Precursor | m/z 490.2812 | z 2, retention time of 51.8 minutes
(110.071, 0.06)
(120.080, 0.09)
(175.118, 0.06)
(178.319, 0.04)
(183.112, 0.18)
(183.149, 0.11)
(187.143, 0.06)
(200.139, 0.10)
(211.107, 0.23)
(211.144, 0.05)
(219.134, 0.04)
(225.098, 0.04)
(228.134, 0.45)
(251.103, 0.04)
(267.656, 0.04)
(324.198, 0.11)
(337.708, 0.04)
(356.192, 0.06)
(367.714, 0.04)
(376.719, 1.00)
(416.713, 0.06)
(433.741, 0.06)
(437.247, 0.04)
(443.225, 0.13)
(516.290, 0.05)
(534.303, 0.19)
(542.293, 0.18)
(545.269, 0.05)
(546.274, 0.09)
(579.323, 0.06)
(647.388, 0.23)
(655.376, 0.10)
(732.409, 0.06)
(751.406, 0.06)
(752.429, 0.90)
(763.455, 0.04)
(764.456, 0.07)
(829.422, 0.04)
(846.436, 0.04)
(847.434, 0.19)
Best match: LNPLVSHLS
ID confidence: near certain
Elemental formula: C44H74N12O13
Calculated mass: 978.5498 Da
Error: -2.0 ppm
Explained intensity: 73%
Measured neutral mass: 978.548 Da
Cleavage: one end was not made by the enzyme
Residues the ladder does not order: L8-S9
Peak identities: 376.72 (y7 2+) | 752.43 (y7) | 228.13 (b2) | 647.39 (PLVSHL internal) | 211.11 (b2-NH3) | 534.30 (PLVSH internal) | 542.29 (y5) | 443.23 (y4) | 183.15 (PL-CO internal) | 200.14 (a2) | 655.38 (y6) | 356.19 (y3) | 110.07 (imm(H)) | 433.74 (y8 2+) | 211.14 (PL internal) | 219.13 (y2) | 225.10 (SH internal) | 367.71 (y7-H2O 2+) | 437.25 (LVSH internal)

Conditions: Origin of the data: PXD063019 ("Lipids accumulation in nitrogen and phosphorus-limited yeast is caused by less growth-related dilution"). Species listed for the study: Yarrowia lipolytica and Rhodotorula toruloides. Sample details: strain: IFO0880; material: cells; method: label-free data-dependent acquisition, Orbitrap Fusion Lumos. Peptides were generated by digestion with trypsin. Fragmentation mode: HCD.